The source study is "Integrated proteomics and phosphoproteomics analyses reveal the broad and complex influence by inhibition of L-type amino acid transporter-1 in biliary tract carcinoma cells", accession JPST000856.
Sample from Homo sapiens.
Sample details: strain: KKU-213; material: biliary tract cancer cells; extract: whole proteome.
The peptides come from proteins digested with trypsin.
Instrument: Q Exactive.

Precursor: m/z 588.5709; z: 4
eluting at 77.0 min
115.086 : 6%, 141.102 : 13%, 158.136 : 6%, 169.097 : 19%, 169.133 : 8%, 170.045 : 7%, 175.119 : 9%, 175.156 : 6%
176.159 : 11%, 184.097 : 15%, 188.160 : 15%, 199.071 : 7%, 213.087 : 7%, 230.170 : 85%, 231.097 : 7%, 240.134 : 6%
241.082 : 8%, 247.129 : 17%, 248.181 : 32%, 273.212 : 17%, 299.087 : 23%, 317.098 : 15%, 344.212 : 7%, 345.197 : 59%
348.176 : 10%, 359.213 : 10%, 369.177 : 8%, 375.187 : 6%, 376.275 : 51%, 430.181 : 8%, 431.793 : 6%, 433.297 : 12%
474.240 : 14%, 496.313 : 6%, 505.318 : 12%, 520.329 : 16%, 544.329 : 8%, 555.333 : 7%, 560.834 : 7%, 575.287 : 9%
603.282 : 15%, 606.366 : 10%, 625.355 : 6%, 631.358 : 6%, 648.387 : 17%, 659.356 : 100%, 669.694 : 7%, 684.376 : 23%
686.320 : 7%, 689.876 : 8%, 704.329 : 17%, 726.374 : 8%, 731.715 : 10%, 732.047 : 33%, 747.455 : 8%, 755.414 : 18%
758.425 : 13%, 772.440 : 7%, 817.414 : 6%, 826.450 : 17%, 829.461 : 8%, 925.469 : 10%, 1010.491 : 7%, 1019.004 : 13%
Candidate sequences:
  (tmt)-N(deam)EETLREEEEEK(tmt)K(tmt) (0.98)
PTMs: a TMT 6/10/11-plex tag on the N-terminus, deamidation on N1, a TMT 6/10/11-plex tag on K12 and a TMT 6/10/11-plex tag on K13
Formula: C91[13C]12H170N21[15N]3O37
Precursor error: +3.1 ppm
Explained intensity: 31%
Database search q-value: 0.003
Source protein: Small ribosomal subunit protein mS25 (MRPS25, P82663)
Residues: 109-121
Observed mass: 2350.254 Da
Order not shown by the fragments: E11-K12
Identified fragments:
y_1	376.275
y_3^2	431.793
y_4^2	496.313
y_5^2	560.834
y_6^2	625.355
y_7^2	689.876
y_12^3	669.694
b_1	345.197
b_2	474.240
b_3	603.282
b_4	704.329
b_5	817.414
b_4-18	686.320
a_3	575.287
cleaved tag	230.170